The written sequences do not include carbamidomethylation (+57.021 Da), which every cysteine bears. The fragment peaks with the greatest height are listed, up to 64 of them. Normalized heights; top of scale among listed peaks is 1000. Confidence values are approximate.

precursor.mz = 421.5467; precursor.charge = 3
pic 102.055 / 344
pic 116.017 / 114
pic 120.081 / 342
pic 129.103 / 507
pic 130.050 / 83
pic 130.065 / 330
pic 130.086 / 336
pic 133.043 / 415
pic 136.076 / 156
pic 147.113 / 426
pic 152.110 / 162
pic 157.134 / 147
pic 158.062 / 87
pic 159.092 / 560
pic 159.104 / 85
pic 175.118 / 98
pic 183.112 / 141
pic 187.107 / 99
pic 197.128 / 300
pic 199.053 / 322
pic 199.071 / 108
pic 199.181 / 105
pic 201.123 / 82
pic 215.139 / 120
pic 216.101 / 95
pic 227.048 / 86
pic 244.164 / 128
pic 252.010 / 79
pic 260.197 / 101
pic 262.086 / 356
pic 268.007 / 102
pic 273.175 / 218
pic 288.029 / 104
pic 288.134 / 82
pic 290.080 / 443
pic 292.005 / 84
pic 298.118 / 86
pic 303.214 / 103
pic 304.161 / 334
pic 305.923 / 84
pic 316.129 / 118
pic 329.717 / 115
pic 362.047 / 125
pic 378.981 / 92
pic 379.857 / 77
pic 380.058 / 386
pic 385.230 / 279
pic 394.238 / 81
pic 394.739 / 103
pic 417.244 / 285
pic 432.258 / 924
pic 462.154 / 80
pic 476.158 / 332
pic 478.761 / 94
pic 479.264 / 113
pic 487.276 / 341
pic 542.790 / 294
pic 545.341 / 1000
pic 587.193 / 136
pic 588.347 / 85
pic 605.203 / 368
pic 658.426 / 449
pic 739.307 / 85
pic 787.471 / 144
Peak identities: y1 147.11, y2 303.21, y2++ 152.11, y3 432.26, y4 545.34, y4++ 273.18, y5 658.43, y5++ 329.72, y6 787.47, y6++ 394.24, y7++ 487.28, b2 290.08, b3 476.16, b4 605.20, y1-H2O 129.10, y1-NH3 130.09, y6-H2O++ 385.23, y7-NH3++ 478.76, y8-H2O++ 542.79, b4-H2O 587.19, a1 133.04, a2 262.09, internal EW-CO 288.13, internal EW-H2O 298.12, internal EW 316.13, immonium E 102.06, immonium W 159.09, y7-NH3++ M+1 479.26
Peptide candidates:
1. CEWELLERK | 99%
Modified residues: only the fixed ones
Error: +4.6 ppm
Intensity explained: 63%
Bonds covered: 7 of 8
Source protein: von Willebrand factor A domain-containing protein 5A (VWA5A, O00534)
Location: 743-751

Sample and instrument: Sample: Homo sapiens. Recorded for this sample: material: colorectal tissue, microdissected cells (FFPE); clinical group: normal mucosa. Digested with trypsin. The method of fragmentation was HCD.